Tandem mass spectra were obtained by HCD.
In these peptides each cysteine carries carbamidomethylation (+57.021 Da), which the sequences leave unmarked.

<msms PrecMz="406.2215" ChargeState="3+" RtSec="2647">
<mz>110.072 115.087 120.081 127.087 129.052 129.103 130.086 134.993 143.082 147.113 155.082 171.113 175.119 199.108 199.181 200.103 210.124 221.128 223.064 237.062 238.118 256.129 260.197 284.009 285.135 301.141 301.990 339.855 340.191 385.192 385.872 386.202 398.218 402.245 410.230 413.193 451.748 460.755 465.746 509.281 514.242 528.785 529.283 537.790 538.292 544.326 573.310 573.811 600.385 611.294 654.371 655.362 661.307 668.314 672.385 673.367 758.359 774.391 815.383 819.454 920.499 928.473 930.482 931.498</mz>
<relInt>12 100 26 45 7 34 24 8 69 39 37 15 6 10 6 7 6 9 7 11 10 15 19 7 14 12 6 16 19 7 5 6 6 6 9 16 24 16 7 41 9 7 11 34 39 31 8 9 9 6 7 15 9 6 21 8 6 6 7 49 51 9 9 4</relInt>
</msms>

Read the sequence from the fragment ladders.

Precursor record: m/z 406.2215 | charge 3+ | neutral mass 1215.643 Da.

The y-ion series, read from the C-terminus, with a start of 19.018 (water plus a proton):
y1 147.113: +128.095 = K
y2 260.197: +113.084 = L/I
y4 544.326: +284.129 = a gap, perhaps F + H
y5 672.385: +128.059 = Q
y6 819.454: +147.069 = F
y7 920.499: +101.045 = T
Last y ion to whole peptide (MH+): 296.15 = unidentified residues

Start at 1.007 (a proton) and follow the b series from the N-terminus:
b2 143.082: +142.075 = maybe A + A
b3 200.103: +57.021 = G

The complement of y 920.499 lies 97.06 from b 200.103: P

Result: [142.075]GPTFQ[284.129]LK, incomplete where a mass is shown. Mass does not tell L from I, so L stands for either.

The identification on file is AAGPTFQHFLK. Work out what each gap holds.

Gap 142.075 -> AA (142.074)
Gap 284.129 -> HF (284.127)
Its calculated mass is 1215.640 Da, and the precursor gives 1215.643.

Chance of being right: 0.99
Annotation: 110.07 [immonium H]; 115.09 [a2]; 120.08 [immonium F]; 127.09 [internal GP-CO]; 129.10 [y1-H2O]; 130.09 [y1-NH3]; 143.08 [b2]; 147.11 [y1]; 155.08 [internal GP]; 171.11 [internal PT-CO]; 199.11 [internal PT]; 200.10 [b3]; 238.12 [internal GPT-H2O]; 256.13 [internal GPT]; 260.20 [y2]; 285.14 [internal HF]; 339.86 [y8 3+]; 340.19 [y8 3+ 13C]; 398.22 [internal HFL]; 410.23 [y6 2+]; 413.19 [internal FQH]; 451.75 [y7-H2O 2+]; 460.76 [y7 2+]; 509.28 [y8 2+]; 514.24 [internal TFQH]; 528.79 [y9-H2O 2+]; 529.28 [y9-NH3 2+]; 537.79 [y9 2+]; 538.29 [y9 2+ 13C]; 544.33 [y4]; 573.31 [y10 2+]; 573.81 [y10 2+ 13C]; 611.29 [internal PTFQH]; 655.36 [y5-NH3]; 672.39 [y5]; 758.36 [internal PTFQHF]; 819.45 [y6]; 920.50 [y7]